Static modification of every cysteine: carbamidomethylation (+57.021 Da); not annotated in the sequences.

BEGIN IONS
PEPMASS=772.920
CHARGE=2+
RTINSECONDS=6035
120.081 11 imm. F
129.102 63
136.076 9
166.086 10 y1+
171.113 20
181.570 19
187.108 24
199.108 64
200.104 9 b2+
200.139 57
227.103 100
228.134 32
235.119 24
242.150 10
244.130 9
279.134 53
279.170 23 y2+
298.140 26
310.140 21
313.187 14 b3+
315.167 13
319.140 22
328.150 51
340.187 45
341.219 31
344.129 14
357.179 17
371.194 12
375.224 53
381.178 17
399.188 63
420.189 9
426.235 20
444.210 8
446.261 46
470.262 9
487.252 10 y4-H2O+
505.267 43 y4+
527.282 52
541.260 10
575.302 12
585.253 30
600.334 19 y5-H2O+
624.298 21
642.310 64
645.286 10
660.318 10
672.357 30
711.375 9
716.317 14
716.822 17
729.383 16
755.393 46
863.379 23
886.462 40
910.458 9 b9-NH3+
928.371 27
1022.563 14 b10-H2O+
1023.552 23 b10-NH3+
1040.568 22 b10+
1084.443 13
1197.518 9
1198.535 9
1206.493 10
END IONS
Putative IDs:
1. QALQKSN[+0.9840]GVLPELF: 0.70
2. QALQ[+0.9840]KSNGVLPELF: 0.05
Observed mass: 1543.825 Da

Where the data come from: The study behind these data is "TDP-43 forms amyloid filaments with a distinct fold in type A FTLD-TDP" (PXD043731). The sample derives from Homo sapiens. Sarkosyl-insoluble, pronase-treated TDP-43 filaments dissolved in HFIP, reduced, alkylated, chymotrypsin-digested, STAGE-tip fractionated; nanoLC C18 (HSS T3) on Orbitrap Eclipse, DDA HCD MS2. Peptides were produced with chymotrypsin as the protease. Acquisition details: instrument Orbitrap Eclipse, fragmentation HCD.